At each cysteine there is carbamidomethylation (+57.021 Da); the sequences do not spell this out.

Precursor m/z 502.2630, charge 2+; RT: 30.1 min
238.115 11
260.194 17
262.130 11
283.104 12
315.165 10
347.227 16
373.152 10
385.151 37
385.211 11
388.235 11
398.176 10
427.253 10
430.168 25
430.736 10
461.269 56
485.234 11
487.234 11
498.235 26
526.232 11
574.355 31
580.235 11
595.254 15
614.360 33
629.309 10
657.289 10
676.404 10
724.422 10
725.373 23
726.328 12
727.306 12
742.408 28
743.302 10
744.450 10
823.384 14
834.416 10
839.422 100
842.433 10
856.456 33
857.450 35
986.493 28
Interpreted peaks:
| m/z | ion |
|---|---|
| 260.194 | y2 +IK |
| 347.227 | y3 +S |
| 461.269 | y4 +N |
| 574.355 | y5 +I |
| 856.456 | y8 +D[Dehydrated]QG |
| 373.152 | b3 +FD[Dehydrated]Q |
| 430.168 | b4 +G |
| 657.289 | b6 +IN |
| 614.360 | y6-NH3 |
| 742.408 | y7-NH3 |
| 839.422 | y8-NH3 |
| 526.232 | b5-NH3 |
| 726.328 | b7-H2O |
| 727.306 | b7-NH3 |
| 283.104 | D[Dehydrated]QG internal |
| 315.165 | INS internal |
Candidate: FD[Dehydrated]QGINSIK (probable)
Elemental formula: C45H70N12O14
Theoretical neutral mass: 1002.5134 Da
Share of listed intensity explained: 54%
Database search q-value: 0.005
Order not shown by the fragments: D2-Q3, I8-K9

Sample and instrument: The sample comes from Flavobacterium johnsoniae. Sample details: medium: CYE medium. The sample was digested using trypsin. The peptides were measured on timsTOF Pro.